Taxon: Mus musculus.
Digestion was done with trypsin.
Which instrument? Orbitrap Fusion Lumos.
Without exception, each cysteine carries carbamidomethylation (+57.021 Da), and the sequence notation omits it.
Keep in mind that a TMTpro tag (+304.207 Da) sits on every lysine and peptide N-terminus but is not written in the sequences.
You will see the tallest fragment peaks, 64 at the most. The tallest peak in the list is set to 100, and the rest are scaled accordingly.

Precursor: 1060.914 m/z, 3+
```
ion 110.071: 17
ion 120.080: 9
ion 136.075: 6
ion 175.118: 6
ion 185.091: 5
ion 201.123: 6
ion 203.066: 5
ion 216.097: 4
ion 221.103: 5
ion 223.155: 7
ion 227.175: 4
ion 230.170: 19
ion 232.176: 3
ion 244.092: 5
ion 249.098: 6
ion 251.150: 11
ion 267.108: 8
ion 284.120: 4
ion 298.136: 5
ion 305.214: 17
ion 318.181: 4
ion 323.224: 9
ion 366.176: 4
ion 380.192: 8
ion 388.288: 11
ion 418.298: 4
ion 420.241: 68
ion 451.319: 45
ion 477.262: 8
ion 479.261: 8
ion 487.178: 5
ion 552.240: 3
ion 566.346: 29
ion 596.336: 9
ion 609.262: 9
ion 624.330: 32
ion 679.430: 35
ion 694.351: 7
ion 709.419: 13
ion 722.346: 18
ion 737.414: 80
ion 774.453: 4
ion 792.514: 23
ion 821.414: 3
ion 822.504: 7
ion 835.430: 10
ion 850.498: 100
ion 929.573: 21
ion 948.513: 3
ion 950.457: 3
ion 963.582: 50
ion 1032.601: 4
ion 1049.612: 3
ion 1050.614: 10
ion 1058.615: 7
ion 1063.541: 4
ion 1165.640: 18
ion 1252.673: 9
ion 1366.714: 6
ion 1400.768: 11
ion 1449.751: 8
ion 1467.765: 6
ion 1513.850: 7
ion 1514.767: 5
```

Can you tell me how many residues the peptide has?
24 amino acid residues.

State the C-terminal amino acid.
Lysine, symbol K.

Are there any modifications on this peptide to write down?
Yes; deamidation on N1.

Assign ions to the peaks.
451.319 [y1+ +K], 566.346 [y2+ +D], 679.430 [y3+ +I], 792.514 [y4+ +L], 929.573 [y5+ +H], 1058.615 [y6+ +E], 1400.768 [y10+], 1513.850 [y11+ +L], 420.241 [b1+ +N(deam)], 477.262 [b2+ +G], 624.330 [b3+ +F], 737.414 [b4+ +L], 850.498 [b5+ +L], 963.582 [b6+ +L], 1050.614 [b7+ +S], 1165.640 [b8+ +D], 1252.673 [b9+ +S], 1366.714 [b10+ +N], 1467.765 [b11+ +T], 1032.601 [b7-H2O+], 1449.751 [b11-H2O+], 596.336 [a3+], 709.419 [a4+], 822.504 [a5+], 201.123 [int(LS)], 203.066 [int(SD)], 216.097 [int(NT)], 223.155 [int(HL-CO)], 227.175 [int(LL)], 244.092 [int(GGE)], 249.098 [int(EH-H2O)], 251.150 [int(HL)], 267.108 [int(EH)], 318.181 [int(GFL)], 366.176 [int(VEH)], 380.192 [int(EHL)], 479.261 [int(VEHL)], 110.071 [immonium H], 120.080 [immonium F], 305.214 [whole tag]

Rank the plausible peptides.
{"N(deam)GFLLLSDSNTTVLGGEVEHLIDK": "confident, 99%"}

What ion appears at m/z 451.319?
m/z 451.319 is y1+: the last residue (K), charge 1+.